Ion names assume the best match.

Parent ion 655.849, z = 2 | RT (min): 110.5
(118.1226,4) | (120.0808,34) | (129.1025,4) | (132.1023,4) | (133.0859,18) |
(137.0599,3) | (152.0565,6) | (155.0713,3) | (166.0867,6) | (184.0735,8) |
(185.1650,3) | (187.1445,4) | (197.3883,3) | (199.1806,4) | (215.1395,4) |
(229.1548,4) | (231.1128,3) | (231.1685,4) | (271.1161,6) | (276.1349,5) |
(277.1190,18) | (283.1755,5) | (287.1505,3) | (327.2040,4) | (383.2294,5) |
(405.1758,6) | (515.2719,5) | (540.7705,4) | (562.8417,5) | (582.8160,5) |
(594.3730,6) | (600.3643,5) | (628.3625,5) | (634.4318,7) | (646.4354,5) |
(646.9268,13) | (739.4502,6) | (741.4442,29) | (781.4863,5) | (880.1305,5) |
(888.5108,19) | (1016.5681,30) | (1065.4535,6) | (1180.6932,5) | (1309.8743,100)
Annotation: 166.09 -> y1, 515.27 -> b4, 628.36 -> b5, 741.44 -> b6, 888.51 -> b7, 1016.57 -> b8, 277.12 -> y2-H2O, 405.18 -> y3-H2O, 600.36 -> a5, 594.37 -> internal PNRIL, 120.08 -> imm(F)
Shortlist: {"FPNRILFQEF": "99%"}
Modifications: none | Formula: C64H91N15O15 | Bond coverage: 6 of 9 | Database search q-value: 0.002 | From protein: Myosin-14 (MYH14, Q7Z406) | Neutral mass: 1309.683 Da

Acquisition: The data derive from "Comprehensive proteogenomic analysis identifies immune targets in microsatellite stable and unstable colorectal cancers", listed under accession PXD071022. Sample: Homo sapiens. Protease digestion: not performed. For these measurements the instrument was Orbitrap Ascend.